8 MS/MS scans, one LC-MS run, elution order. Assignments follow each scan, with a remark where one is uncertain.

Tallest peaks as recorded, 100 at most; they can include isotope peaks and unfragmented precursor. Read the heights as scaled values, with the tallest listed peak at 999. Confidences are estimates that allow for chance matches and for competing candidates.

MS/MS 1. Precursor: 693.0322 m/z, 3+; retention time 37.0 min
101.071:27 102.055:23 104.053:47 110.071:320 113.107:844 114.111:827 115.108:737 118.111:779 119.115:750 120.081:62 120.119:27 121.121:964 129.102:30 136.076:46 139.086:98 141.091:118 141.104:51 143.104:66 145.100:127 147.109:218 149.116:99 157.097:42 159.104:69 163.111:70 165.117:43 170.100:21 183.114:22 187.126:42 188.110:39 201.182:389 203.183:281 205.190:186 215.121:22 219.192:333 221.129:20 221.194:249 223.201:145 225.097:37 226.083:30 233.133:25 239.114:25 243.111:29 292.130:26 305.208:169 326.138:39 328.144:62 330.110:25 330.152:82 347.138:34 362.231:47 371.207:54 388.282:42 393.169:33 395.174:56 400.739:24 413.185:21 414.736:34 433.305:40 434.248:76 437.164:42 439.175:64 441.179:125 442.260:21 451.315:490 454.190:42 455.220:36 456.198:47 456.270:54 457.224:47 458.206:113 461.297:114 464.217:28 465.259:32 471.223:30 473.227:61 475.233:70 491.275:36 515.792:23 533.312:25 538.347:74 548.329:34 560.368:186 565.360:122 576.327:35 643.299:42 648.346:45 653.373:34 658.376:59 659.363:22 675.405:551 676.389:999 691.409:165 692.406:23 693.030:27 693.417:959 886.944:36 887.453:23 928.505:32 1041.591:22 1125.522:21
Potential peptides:
  [iTRAQ8plex]-GVVMHTFGGYAN[Deamidated]SK[iTRAQ8plex], probability 0.98
Modifications: an iTRAQ 8-plex tag on the N-terminus, deamidation on N12 and an iTRAQ 8-plex tag on K14
Calculated mass: 2076.0924 Da
Mass error: -8.5 ppm
Matched intensity: 48%
Peaks accounted for: imm(M) = 104.053, imm(H) = 110.071, tag reporter = 113.107, tag reporter = 114.111, tag reporter = 115.108, tag reporter = 118.111, tag reporter = 119.115, tag reporter = 120.119, tag reporter = 121.121, imm(Y) = 136.076, whole tag = 305.208, b1 = 362.231, b5++ = 414.736, a2 = 433.305, y1 = 451.315, b2 = 461.297, b6++ = 465.259, y2 = 538.347, b3 = 560.368, y3 = 653.373, b4 = 691.409, b4 isotope = 692.406, parent+++ = 693.030

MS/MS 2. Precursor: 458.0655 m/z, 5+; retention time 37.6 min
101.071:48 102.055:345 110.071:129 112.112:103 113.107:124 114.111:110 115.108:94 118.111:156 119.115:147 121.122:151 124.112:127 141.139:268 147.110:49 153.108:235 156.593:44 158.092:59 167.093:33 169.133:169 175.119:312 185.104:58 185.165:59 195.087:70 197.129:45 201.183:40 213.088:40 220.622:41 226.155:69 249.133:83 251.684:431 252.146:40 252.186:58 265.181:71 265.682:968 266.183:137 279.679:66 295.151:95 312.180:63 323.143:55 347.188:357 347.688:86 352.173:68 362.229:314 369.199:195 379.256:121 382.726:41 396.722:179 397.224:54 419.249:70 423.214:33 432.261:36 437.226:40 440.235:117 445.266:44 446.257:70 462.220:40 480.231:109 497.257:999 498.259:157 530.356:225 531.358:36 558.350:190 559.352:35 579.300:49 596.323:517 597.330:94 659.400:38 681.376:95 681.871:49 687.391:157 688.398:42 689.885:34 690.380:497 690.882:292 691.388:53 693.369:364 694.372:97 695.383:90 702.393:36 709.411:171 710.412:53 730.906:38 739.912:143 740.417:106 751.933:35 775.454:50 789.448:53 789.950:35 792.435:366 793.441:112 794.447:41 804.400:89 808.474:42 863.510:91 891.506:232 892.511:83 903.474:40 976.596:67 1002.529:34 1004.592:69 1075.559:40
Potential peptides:
  [iTRAQ8plex]-GT[Dehydrated]LEPVQRPDVVLVGAGHR, probability 0.90
Modifications: an iTRAQ 8-plex tag on the N-terminus and dehydration on T2
Calculated mass: 2285.2911 Da
Mass error: +0.0 ppm
Matched intensity: 60%
Peaks accounted for: imm(Q) = 101.071, imm(E) = 102.055, imm(H) = 110.071, tag reporter = 113.107, tag reporter = 114.111, tag reporter = 115.108, tag reporter = 118.111, tag reporter = 119.115, tag reporter = 121.122, y2++ = 156.593, y1-NH3 = 158.092, int. GH-CO = 167.093, int. T[Dehydrated]L-CO = 169.133, y1 = 175.119, y3++ = 185.104, int. GH = 195.087, int. T[Dehydrated]L = 197.129, int. PD = 213.088, y4++ = 220.622, y5++ = 249.133, y2-NH3 = 295.151, y2 = 312.180, int. GAGH = 323.143, y3-NH3 = 352.173, b1 = 362.229, y3 = 369.199, y4-NH3 = 423.214, y4 = 440.235, b2 = 445.266, y5-NH3 = 480.231, y5 = 497.257, y5 isotope = 498.259, a3 = 530.356, a3 isotope = 531.358, b3 = 558.350, b3 isotope = 559.352, y6-NH3 = 579.300, y6 = 596.323, y6 isotope = 597.330, a4 = 659.400, b10-H2O++ = 681.376, b10-H2O++ isotope = 681.871, b4 = 687.391, b4 isotope = 688.398, b10++ = 690.380, b10++ isotope = 690.882, b10++ 2nd isotope = 691.388, int. PVQRPD = 693.369, int. PVQRPD isotope = 694.372, y13++ = 702.393, y7 = 709.411, y7 isotope = 710.412, b11-H2O++ = 730.906, b11++ = 739.912, b11++ isotope = 740.417, y14++ = 751.933, b12++ = 789.448, b12++ isotope = 789.950, y8 = 808.474

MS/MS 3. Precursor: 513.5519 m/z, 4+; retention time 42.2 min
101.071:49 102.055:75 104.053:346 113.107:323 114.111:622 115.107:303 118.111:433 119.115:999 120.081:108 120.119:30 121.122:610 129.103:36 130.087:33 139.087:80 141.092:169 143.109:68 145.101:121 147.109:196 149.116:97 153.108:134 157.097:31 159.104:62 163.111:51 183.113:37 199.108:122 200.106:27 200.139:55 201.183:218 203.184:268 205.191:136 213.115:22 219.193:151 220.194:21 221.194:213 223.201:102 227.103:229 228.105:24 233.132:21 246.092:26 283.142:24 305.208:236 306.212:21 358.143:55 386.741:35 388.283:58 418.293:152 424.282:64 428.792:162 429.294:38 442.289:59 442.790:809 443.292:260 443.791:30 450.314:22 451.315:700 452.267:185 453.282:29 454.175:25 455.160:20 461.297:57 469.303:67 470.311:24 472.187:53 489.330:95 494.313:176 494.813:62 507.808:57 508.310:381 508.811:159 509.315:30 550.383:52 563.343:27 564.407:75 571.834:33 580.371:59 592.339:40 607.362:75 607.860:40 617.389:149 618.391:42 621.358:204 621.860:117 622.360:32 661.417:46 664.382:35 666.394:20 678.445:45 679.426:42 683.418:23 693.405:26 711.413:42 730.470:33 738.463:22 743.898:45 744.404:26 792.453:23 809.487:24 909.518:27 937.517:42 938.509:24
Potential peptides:
  [iTRAQ8plex]-FK[iTRAQ8plex]MPEMNIK[iTRAQ8plex] as its M+1 isotope, probability 0.98
Modifications: an iTRAQ 8-plex tag on the N-terminus, an iTRAQ 8-plex tag on K2 and an iTRAQ 8-plex tag on K9
Calculated mass: 2049.1883 Da
Matched intensity: 58%
Peaks accounted for: imm(E) = 102.055, imm(M) = 104.053, tag reporter = 113.107, tag reporter = 114.111, tag reporter = 115.107, tag reporter = 118.111, tag reporter = 119.115, tag reporter = 120.119, tag reporter = 121.122, whole tag = 305.208, whole tag isotope = 306.212, int. MPE = 358.143, a1 = 424.282, b2++ = 442.790, b2++ isotope = 443.292, b2++ 2nd isotope = 443.791, y1 = 451.315, b3++ = 508.310, b3++ isotope = 508.811, b3++ 2nd isotope = 509.315, y2 = 564.407, b5++ = 621.358, b5++ isotope = 621.860, b5++ 2nd isotope = 622.360, y3-NH3 = 661.417, y3 = 678.445, b7++ = 743.898, b7++ isotope = 744.404, y4-NH3 = 792.453, y4 = 809.487, y5 = 938.509

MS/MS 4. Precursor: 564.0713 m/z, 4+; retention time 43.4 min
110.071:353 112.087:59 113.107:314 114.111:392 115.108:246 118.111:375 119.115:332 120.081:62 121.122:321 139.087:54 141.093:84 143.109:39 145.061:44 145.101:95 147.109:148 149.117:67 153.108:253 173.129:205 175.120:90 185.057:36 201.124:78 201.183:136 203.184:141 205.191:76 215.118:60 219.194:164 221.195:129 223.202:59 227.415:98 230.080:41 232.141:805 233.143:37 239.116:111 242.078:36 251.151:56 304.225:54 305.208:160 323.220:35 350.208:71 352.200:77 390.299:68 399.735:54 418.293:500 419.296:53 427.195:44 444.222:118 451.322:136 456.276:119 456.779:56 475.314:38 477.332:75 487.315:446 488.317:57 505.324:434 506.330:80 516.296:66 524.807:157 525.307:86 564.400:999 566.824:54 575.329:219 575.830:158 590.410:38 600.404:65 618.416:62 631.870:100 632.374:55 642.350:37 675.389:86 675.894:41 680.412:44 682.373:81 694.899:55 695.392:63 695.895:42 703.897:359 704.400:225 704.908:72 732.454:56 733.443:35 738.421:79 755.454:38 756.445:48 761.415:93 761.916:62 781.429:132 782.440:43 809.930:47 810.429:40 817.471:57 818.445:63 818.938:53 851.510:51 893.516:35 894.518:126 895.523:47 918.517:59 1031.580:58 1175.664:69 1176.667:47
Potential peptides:
  [iTRAQ8plex]-LSLNN[Deamidated]GSITHLVVRPDGR, probability 0.85
Modifications: an iTRAQ 8-plex tag on the N-terminus and deamidation on N5
Calculated mass: 2252.2544 Da
Mass error: +0.8 ppm
Matched intensity: 70%
Species: Capra hircus
Peaks accounted for: imm(H) = 110.071, imm(R-NH3) = 112.087, tag reporter = 113.107, tag reporter = 114.111, tag reporter = 115.108, tag reporter = 118.111, tag reporter = 119.115, tag reporter = 121.122, int. GS = 145.061, int. SL-CO = 173.129, y1 = 175.120, int. SL = 201.124, y2-NH3 = 215.118, int. NN[Deamidated] = 230.080, y2 = 232.141, y2 isotope = 233.143, int. TH = 239.116, int. HL = 251.151, y9+++ = 350.208, int. ITH = 352.200, a1 = 390.299, y7++ = 399.735, b1 = 418.293, b1 isotope = 419.296, y4-NH3 = 427.195, y4 = 444.222, y8++ = 456.276, y8++ isotope = 456.779, a2 = 477.332, b2-H2O = 487.315, b2-H2O isotope = 488.317, b2 = 505.324, b2 isotope = 506.330, y9-NH3++ = 516.296, y9++ = 524.807, y9++ isotope = 525.307, y10-NH3++ = 566.824, y10++ = 575.329, y10++ isotope = 575.830, a3 = 590.410, b3-H2O = 600.404, b3 = 618.416, y11++ = 631.870, y11++ isotope = 632.374, y12++ = 675.389, y12++ isotope = 675.894, y6-NH3 = 682.373, y13-H2O++ = 694.899, y13-NH3++ = 695.392, y13-NH3++ isotope = 695.895, y13++ = 703.897, y13++ isotope = 704.400, b4 = 732.454, y14++ = 761.415, y14++ isotope = 761.916, y7-NH3 = 781.429, y15-NH3++ = 809.930, y15-NH3++ isotope = 810.429, y15++ = 818.445, y8-NH3 = 894.518, y8-NH3 isotope = 895.523, y9-NH3 = 1031.580

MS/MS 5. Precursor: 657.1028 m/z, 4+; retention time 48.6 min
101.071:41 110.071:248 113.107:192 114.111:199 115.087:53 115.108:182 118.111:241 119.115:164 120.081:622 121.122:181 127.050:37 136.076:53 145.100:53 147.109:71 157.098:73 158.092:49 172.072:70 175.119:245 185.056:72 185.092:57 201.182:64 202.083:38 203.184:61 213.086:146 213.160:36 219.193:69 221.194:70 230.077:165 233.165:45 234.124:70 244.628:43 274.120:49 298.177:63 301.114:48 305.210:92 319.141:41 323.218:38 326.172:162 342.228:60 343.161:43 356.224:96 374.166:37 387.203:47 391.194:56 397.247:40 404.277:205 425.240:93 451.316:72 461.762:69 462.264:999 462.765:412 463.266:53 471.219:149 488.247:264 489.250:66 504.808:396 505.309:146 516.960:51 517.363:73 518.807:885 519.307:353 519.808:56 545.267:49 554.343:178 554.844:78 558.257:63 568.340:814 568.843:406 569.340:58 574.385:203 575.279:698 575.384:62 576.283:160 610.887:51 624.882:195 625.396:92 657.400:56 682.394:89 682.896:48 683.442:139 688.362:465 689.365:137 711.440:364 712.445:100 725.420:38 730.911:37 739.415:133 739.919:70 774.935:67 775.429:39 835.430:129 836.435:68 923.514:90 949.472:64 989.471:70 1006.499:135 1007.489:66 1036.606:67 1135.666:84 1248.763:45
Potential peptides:
  [iTRAQ8plex]-VLGHPDIVIN[Deamidated]NAAGNFISPSER, probability 0.75
  [iTRAQ8plex]-VLGHPDIVINN[Deamidated]AAGNFISPSER, probability 0.15
Peaks accounted for for the leading candidate: imm(H) = 110.071, tag reporter = 113.107, tag reporter = 114.111, tag reporter = 115.108, tag reporter = 118.111, tag reporter = 119.115, tag reporter = 121.122, int. SP-CO = 157.098, y1-NH3 = 158.092, int. GN = 172.072, y1 = 175.119, int. SP = 185.092, int. N[Deamidated]N-CO = 202.083, int. PD = 213.086, int. IV = 213.160, int. N[Deamidated]N = 230.077, y4++ = 244.628, int. ISP = 298.177, int. N[Deamidated]NA = 301.114, whole tag = 305.210, int. GNF = 319.141, int. PDI = 326.172, int. IN[Deamidated]N = 343.161, b4++ = 356.224, y3-NH3 = 374.166, y3 = 391.194, b1 = 404.277, int. PDIV = 425.240, b6++ = 462.264, b6++ isotope = 462.765, b6++ 2nd isotope = 463.266, y4-NH3 = 471.219, y4 = 488.247, y4 isotope = 489.250, b2 = 517.363, b7++ = 518.807, b7++ isotope = 519.307, b7++ 2nd isotope = 519.808, y5-NH3 = 558.257, b8++ = 568.340, b8++ isotope = 568.843, b8++ 2nd isotope = 569.340, b3 = 574.385, y5 = 575.279, b3 isotope = 575.384, y5 isotope = 576.283, b9++ = 624.882, b10++ = 682.394, b10++ isotope = 682.896, y6 = 688.362, y6 isotope = 689.365, b4 = 711.440, b4 isotope = 712.445, b11-NH3++ = 730.911, b11++ = 739.415, b11++ isotope = 739.919, b12++ = 774.935, y7 = 835.430, y7 isotope = 836.435, b6 = 923.514, y8 = 949.472, y9-NH3 = 989.471, y9 = 1006.499, b7 = 1036.606, b8 = 1135.666, b9 = 1248.763

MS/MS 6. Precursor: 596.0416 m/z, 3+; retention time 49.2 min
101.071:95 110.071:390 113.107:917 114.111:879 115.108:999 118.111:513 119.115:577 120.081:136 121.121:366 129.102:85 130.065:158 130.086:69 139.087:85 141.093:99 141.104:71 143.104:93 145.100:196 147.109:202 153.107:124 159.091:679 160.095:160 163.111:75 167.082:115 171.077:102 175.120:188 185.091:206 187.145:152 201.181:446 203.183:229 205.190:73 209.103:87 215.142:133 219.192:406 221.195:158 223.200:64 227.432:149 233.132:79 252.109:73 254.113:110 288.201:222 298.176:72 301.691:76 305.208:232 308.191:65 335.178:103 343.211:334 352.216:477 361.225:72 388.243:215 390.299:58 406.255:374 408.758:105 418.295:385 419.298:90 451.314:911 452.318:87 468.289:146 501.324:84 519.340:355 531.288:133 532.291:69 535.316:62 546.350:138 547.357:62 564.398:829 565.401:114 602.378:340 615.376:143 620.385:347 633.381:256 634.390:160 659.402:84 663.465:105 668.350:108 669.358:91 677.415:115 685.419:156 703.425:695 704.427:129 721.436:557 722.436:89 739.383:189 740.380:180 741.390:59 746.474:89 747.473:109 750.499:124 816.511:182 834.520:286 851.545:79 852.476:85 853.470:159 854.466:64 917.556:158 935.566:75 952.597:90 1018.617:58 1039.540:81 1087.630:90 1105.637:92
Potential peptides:
  [iTRAQ8plex]-TLTTLTTSVLK[iTRAQ8plex], probability 0.99
Modifications: an iTRAQ 8-plex tag on the N-terminus and an iTRAQ 8-plex tag on K11
Calculated mass: 1785.1073 Da
Mass error: -2.4 ppm
Matched intensity: 49%
Peaks accounted for: tag reporter = 113.107, tag reporter = 114.111, tag reporter = 115.108, tag reporter = 118.111, tag reporter = 119.115, tag reporter = 121.121, b1 = 406.255, y1 = 451.314, y1 isotope = 452.318, y6-NH3++ = 468.289, b2-H2O = 501.324, b2 = 519.340, y2 = 564.398, y2 isotope = 565.401, b3-H2O = 602.378, b3 = 620.385, y3 = 663.465, b4-H2O = 703.425, b4-H2O isotope = 704.427, b4 = 721.436, b4 isotope = 722.436, y4 = 750.499, b5-H2O = 816.511, b5 = 834.520, y5 = 851.545, b6-H2O = 917.556, b6 = 935.566, y6 = 952.597, b8-H2O = 1105.637

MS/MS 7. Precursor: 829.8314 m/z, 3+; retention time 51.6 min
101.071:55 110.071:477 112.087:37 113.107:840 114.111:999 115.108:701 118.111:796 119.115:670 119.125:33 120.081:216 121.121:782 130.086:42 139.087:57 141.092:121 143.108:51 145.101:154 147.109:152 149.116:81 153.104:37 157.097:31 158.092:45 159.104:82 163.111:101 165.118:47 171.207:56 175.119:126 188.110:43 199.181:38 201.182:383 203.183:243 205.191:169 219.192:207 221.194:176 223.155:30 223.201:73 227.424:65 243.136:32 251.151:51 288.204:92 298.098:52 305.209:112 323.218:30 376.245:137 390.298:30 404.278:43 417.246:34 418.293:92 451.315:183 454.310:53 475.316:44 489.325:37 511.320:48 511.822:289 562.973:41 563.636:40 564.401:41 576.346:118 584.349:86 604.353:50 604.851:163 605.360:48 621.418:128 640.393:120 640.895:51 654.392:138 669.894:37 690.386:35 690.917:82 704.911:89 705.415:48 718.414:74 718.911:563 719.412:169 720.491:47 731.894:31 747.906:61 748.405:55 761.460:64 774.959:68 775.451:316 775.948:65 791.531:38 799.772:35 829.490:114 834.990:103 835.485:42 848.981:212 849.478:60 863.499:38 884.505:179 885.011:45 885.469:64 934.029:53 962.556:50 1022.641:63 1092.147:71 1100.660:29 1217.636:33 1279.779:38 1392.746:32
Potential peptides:
  [iTRAQ8plex]-LK[iTRAQ8plex]D[Carbamidomethyl]EGVELFAVGIK[iTRAQ8plex], probability 0.65
Peaks accounted for: tag reporter = 113.107, tag reporter = 114.111, tag reporter = 115.108, tag reporter = 118.111, tag reporter = 119.115, tag reporter = 121.121, whole tag = 305.209, a1 = 390.298, b1 = 418.293, y1 = 451.315, b3++ = 511.822, y2 = 564.401, b4++ = 576.346, b5++ = 604.851, y3 = 621.418, y9++ = 640.393, y9++ isotope = 640.895, b6++ = 654.392, b7++ = 718.911, b7++ isotope = 719.412, y4 = 720.491, b8++ = 775.451, b8++ isotope = 775.948, y5 = 791.531, b9++ = 848.981, b9++ isotope = 849.478, b10++ = 884.505, b10++ isotope = 885.011, b11++ = 934.029, b12++ = 962.556, b3 = 1022.641, y9 = 1279.779

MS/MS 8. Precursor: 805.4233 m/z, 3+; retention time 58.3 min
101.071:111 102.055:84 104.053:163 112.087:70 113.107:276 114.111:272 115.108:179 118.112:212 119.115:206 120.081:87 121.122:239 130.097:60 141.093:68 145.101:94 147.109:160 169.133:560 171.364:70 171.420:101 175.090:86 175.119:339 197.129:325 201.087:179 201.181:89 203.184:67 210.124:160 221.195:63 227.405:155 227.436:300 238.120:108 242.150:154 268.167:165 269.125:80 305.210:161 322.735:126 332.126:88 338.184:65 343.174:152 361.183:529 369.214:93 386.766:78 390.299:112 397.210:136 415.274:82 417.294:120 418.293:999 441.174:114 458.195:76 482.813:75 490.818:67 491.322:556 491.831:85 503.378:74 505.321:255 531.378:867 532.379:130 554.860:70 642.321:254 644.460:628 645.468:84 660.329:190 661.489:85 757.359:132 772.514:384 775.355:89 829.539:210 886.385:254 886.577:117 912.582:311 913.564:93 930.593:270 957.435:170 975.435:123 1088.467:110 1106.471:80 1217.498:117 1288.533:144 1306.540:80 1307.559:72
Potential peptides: unidentified

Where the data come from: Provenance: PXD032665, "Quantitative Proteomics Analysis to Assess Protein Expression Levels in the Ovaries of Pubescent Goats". This one is from Capra hircus. Digestion: trypsin. Spectra were acquired on Q Exactive HF.